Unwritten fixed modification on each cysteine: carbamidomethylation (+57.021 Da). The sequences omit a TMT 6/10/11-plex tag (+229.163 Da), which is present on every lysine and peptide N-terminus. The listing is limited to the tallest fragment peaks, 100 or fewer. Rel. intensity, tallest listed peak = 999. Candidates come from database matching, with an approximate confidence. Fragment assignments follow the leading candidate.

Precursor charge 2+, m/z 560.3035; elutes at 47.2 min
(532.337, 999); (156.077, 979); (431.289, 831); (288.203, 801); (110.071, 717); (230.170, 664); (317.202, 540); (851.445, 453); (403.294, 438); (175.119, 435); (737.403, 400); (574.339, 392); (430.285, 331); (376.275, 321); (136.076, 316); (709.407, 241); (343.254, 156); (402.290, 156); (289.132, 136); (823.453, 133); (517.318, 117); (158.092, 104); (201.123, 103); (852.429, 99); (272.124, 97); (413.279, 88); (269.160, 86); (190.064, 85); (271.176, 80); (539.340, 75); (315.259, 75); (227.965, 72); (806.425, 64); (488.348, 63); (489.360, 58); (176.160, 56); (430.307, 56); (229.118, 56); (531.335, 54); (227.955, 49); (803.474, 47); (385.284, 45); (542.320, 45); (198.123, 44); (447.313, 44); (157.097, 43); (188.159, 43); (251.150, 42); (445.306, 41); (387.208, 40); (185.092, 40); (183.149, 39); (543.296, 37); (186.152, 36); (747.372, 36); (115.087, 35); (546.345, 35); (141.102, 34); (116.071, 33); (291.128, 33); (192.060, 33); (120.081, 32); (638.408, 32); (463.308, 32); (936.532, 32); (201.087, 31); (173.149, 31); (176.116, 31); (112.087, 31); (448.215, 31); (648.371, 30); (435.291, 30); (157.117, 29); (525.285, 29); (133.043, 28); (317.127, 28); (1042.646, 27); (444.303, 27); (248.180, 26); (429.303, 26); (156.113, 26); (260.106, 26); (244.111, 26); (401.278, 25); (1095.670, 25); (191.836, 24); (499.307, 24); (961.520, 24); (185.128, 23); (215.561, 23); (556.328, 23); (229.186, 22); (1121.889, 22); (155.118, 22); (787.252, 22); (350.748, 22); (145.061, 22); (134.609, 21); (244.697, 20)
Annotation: 110.071 imm(H), 136.076 imm(Y), 156.077 y1, 230.170 cleaved tag, 251.150 y2-H2O, 269.160 y2, 315.259 a1, 343.254 b1, 402.290 a2, 430.285 b2, 448.215 int. GYNI, 499.307 b3-H2O, 517.318 b3, 546.345 a4, 556.328 b4-H2O, 574.339 b4, 709.407 a5, 737.403 b5, 823.453 a6, 851.445 b6
Suggested sequence: LSSGYNIH
Confidence in the match: 99%
Modifications: only the fixed ones; Elemental formula: C47[13C]4H79N12[15N]O15; Error: +0.1 ppm; Share of listed intensity explained: 42%; Cleavages seen: 7 of 7; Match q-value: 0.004; Cleavage: one end was not made by the enzyme; Order not shown by the fragments: none

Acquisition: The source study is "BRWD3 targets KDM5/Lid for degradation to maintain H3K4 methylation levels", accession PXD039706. Derived from Drosophila melanogaster. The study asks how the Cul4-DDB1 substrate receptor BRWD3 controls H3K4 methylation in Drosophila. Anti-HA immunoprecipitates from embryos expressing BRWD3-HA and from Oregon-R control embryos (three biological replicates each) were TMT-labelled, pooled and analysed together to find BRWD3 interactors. Protein digestion was performed with trypsin. Fragmentation: HCD; instrument: Orbitrap Fusion.